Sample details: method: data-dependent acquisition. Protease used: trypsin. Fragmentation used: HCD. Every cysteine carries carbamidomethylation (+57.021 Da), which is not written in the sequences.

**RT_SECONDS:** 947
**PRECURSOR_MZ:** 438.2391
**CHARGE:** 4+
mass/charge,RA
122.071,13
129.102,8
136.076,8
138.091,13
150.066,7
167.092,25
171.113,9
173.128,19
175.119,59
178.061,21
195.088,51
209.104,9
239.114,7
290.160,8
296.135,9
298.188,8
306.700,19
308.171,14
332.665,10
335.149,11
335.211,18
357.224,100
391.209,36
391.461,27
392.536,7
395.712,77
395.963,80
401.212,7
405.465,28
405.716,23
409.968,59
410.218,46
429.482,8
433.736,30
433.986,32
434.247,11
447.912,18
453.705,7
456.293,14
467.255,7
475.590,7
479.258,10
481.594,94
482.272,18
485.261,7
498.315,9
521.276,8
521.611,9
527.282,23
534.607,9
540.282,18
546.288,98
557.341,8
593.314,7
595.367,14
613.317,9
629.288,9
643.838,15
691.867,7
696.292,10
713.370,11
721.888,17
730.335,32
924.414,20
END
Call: not identified